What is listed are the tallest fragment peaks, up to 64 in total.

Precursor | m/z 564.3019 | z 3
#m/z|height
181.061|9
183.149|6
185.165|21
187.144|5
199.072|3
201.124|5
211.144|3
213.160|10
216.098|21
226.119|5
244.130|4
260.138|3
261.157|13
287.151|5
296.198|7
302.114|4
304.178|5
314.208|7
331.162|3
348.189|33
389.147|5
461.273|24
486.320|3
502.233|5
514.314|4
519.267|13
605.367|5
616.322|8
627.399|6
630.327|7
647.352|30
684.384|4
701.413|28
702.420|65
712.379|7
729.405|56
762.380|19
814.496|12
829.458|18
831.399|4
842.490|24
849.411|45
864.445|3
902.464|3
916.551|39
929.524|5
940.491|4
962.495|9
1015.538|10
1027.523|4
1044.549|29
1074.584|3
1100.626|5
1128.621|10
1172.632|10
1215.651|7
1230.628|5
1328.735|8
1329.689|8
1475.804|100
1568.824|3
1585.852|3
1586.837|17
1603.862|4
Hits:
1) SQFRPLLSDWLSNK: 0.99
Mods: none
Chemical formula: C77H119N21O22
Calculated mass: 1689.8839 Da
Precursor mass error: +0.0 ppm
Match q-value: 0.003
Taxon: Saccharomyces cerevisiae
Interpreted peaks: y12 (1475.804); b6 (729.405); y7 (849.411); y3 (348.189); y5 (647.352); b9 (1044.549); a6 (701.413); b7 (842.490); y4 (461.273); b2 (216.098); y6 (762.380); y13-NH3 (1586.837); b4 (519.267); y2 (261.157); a7 (814.496); y10 (1172.632); y8 (962.495); y11 (1328.735); b5 (616.322); internal LLS-H2O (296.198); internal LLS (314.208); b6-NH3 (712.379); y5-NH3 (630.327); internal PL-CO (183.149); internal FR (304.178); internal SDW (389.147); b8 (929.524); internal LS (201.124); b10 (1230.628); internal LSDW (502.233); y13 (1603.862); b9-NH3 (1027.523); y2-NH3 (244.130); internal DW (302.114); internal FRPL (514.314); y7-H2O (831.399); internal PL (211.144); y3-NH3 (331.162); y13-H2O (1585.852); b2-NH3 (199.072); b4++ (260.138)

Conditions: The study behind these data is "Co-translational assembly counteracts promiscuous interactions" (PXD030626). Species sampled: Saccharomyces cerevisiae. Experimental condition: material: affinity pull-down eluate. The peptides come from proteins digested with trypsin. Spectrometer: Orbitrap Fusion Lumos. The peak lists were processed by MaxQuant, which moves fragments of known charge to their 1+ m/z.